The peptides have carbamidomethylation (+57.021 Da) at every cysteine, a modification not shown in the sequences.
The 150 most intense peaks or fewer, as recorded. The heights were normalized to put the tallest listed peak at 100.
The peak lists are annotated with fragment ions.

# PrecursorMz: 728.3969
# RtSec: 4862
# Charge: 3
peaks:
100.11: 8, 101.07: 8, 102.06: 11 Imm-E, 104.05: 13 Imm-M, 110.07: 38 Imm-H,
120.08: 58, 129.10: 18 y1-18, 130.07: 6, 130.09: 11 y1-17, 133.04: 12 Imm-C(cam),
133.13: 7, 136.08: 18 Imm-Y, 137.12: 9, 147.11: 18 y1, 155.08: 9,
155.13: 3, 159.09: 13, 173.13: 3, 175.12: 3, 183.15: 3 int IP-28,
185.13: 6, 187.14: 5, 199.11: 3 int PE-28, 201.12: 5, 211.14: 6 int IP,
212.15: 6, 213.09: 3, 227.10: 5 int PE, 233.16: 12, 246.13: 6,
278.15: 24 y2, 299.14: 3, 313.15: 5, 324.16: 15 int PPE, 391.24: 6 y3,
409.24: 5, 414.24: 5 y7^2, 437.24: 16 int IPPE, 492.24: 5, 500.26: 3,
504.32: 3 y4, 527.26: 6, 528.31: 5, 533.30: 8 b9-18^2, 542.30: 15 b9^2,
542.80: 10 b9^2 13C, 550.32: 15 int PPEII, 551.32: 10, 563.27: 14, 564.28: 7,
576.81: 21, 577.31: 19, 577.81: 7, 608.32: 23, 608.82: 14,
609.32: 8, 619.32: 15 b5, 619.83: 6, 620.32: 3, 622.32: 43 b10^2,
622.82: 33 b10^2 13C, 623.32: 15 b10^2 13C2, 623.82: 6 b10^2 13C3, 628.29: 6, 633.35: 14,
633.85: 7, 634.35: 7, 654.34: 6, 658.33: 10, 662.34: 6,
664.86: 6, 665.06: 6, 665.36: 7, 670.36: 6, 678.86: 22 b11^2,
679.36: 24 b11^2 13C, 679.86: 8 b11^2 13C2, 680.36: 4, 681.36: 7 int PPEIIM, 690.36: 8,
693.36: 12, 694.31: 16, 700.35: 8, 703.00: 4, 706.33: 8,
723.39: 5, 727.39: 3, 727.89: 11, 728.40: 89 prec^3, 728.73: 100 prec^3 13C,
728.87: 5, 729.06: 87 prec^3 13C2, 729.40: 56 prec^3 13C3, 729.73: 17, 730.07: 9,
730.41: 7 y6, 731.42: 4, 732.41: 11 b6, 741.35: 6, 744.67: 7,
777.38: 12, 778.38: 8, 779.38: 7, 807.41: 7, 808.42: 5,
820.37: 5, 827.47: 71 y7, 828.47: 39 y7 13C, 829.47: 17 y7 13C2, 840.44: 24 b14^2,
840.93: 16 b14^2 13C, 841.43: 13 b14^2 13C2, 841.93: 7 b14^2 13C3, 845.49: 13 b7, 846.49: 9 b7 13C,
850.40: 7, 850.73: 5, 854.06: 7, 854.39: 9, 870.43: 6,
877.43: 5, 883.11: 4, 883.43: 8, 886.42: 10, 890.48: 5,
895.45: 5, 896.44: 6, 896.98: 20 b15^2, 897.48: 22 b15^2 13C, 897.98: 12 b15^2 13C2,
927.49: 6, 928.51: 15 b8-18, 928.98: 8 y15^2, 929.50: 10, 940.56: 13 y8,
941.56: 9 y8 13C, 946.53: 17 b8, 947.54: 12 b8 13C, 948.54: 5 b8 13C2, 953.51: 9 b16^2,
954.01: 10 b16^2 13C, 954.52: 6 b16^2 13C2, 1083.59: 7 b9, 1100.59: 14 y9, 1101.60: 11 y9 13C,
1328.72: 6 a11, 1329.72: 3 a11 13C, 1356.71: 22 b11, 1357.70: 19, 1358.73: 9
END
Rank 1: GRLYELLTHCIPPEIIMK
Chance of being right: 0.99
PTMs: only the fixed ones | Elemental formula: C99H163N25O26S2 | Matched intensity: 63% | Bonds covered: 13 of 17 | Protein's organism: Homo sapiens

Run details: This one is from Homo sapiens. Conditions of this sample: extract: whole proteome; method: triplex SILAC (light/medium/heavy), basic reversed-phase fractionation, Q Exactive; silac mix: light lenalidomide 1 uM, medium lenalidomide 10 uM, heavy DMSO; fraction: 04. The sample was digested using trypsin. How were the ions fragmented? By HCD.